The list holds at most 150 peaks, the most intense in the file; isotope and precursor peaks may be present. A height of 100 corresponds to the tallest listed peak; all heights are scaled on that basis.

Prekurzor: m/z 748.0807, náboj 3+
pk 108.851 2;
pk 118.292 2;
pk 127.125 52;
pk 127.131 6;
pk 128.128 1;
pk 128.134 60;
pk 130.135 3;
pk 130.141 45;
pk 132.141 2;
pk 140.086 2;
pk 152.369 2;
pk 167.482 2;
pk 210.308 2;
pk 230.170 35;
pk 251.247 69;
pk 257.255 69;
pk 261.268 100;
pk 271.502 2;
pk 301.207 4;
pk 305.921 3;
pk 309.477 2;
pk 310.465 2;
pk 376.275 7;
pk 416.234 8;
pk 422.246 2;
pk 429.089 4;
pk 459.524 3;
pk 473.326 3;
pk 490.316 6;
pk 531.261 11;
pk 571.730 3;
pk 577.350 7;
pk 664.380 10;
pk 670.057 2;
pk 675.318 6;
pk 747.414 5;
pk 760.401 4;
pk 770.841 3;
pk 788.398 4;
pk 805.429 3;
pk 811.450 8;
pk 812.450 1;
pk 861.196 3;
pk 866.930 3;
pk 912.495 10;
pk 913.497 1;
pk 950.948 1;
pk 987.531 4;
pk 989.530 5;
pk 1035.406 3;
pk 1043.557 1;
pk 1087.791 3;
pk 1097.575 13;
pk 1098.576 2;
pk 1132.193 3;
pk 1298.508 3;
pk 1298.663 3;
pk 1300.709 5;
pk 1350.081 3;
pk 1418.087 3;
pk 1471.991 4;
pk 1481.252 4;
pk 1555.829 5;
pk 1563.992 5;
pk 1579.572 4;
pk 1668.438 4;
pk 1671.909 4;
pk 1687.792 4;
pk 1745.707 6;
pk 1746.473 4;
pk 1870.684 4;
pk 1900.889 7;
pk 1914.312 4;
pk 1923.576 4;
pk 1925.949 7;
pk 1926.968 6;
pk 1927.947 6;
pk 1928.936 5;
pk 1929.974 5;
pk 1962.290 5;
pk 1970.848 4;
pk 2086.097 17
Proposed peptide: (+229.16)-ADDGSLK(+229.16)GQTFSSGGK(+229.16)
Certainty: 99%
Calculated mass: 2241.2210 Da
Precursor error: -0.3 ppm
Share of listed intensity explained: 40%
Backbone bonds with an ion: 12 of 15
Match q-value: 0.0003
Protein: phosphoglucomutase (alpha-D-glucose-1,6-bisphosphate-dependent) (MGAL_10B086985, A0A8B6GQR1)
Protein's organism: Mytilus galloprovincialis
Explained peaks: reporter ion = 127.125; reporter ion = 127.131; reporter ion = 128.128; reporter ion = 128.134; reporter ion = 130.135; reporter ion = 130.141; intact tag = 230.170; b1 = 301.207; y1 = 376.275; b2 = 416.234; y3 = 490.316; b3 = 531.261; y4 = 577.350; y5 = 664.380; b5 = 675.318; a6 = 760.401; b6 = 788.398; y6 = 811.450; y6 iso1 = 812.450; y7 = 912.495; y7 iso1 = 913.497; y9 = 1097.575; y9 iso1 = 1098.576

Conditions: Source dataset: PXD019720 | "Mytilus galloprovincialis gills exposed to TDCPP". The sample originates from Mytilus galloprovincialis. Conditions of this sample: run type: fraction series; material: gills; mixed conditions: control, solvent control (acetone) and TDCPP 10 µg/L at 7 and 28 days; extract: high pH reversed-phase peptide fraction; fraction: fraction 5. Protease for the digest: trypsin. Measurements were performed with LTQ Orbitrap Elite as the instrument.